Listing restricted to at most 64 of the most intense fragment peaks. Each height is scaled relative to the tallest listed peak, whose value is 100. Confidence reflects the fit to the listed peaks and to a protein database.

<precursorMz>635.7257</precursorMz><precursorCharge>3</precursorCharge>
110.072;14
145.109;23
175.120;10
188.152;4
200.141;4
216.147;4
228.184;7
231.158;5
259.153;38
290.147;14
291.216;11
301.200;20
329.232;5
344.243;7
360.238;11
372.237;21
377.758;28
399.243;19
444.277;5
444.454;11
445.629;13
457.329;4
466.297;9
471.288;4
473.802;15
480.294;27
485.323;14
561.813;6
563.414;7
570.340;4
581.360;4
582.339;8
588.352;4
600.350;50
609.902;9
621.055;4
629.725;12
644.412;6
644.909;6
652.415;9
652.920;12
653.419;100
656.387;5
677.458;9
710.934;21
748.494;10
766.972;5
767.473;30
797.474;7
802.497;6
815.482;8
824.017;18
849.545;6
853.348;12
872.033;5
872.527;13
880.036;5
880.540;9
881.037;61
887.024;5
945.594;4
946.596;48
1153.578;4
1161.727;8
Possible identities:
* [iTRAQ4plex]-NILDSK[iTRAQ4plex]PTANK[iTRAQ4plex]K[iTRAQ4plex], very high
Elemental formula: C73[13C]12H149N21[15N]4O23; Matched intensity: 60%; Protein: Coronin-1C (CORO1C, Q9ULV4); Protein positions: 408-419; Residues whose order the peaks leave open: none
Fragment matches: 291.216 [y(1)], 563.414 [y(2)], 677.458 [y(3)], 748.494 [y(4)], 849.545 [y(5)], 946.596 [y(6)], 473.802 [y(6)^2+], 609.902 [y(7)^2+], 653.419 [y(8)^2+], 710.934 [y(9)^2+], 767.473 [y(10)^2+], 824.017 [y(11)^2+], 259.153 [b(1)], 372.237 [b(2)], 485.323 [b(3)], 600.350 [b(4)], 480.294 [b(6)^2+], 644.412 [y(8)-18^2+], 644.909 [y(8)-17^2+], 582.339 [b(4)-18], 471.288 [b(6)-18^2+], 570.340 [b(8)-18^2+], 231.158 [a(1)], 344.243 [a(2)], 457.329 [a(3)], 629.725 [p-18^3+], 360.238 [internal-SK[iTRAQ4plex]], 588.352 [internal-LDSK[iTRAQ4plex]], 656.387 [internal-PTANK[iTRAQ4plex]], 145.109 [cleaved tag]

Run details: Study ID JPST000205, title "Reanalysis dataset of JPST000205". The sample was obtained from Homo sapiens. Sample details: strain: HCT116; material: cells; health: colorectal cancer; itraq mix: metastatic clone (116, 117) vs non-metastatic parent clone (114, 115). Digestion: trypsin. Data acquired on LTQ Orbitrap Velos.